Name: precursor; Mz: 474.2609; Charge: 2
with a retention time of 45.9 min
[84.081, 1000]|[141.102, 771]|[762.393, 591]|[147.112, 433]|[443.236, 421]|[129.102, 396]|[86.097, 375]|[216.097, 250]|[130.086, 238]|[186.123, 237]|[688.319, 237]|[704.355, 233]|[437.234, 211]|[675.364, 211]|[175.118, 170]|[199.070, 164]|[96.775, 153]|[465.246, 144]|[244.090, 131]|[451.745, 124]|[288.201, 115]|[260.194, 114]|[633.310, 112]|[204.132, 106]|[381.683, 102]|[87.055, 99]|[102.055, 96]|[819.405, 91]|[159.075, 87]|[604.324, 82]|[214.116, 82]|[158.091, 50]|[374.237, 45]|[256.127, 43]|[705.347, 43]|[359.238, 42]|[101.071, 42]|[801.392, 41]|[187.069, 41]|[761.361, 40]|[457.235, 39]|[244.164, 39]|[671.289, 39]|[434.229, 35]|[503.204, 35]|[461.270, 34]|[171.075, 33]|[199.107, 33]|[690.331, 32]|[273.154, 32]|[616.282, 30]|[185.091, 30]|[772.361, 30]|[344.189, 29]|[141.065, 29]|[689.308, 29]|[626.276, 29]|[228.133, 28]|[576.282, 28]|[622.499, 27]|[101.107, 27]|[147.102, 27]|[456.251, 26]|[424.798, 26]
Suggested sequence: K(cam)SATENIK
Conf.: likely, 70%
Alternatives: (cam)-KSATENIK (unlikely, 20%)
Observed mass: 946.507 Da
What each peak is (first sequence): 147.112 y(1) | 260.194 y(2) | 374.237 y(3) | 604.324 y(5) | 675.364 y(6) | 762.393 y(7) | 273.154 b(2) | 344.189 b(3) | 688.319 b(6) | 801.392 b(7) | 129.102 y(1)-H2O | 130.086 y(1)-NH3 | 256.127 b(2)-NH3 | 214.116 b(4)-H2O^2 | 671.289 b(6)-NH3 | 465.246 prec-H2O^2 | 84.081 Imm-K-NH3 | 86.097 Imm-L/I | 87.055 Imm-N | 101.107 Imm-K | 102.055 Imm-E

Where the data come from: The sample: organism: Synechococcus; treatment: cyanophage infection. Protein digestion was performed with trypsin. Fragmentation: HCD; instrument: Q Exactive.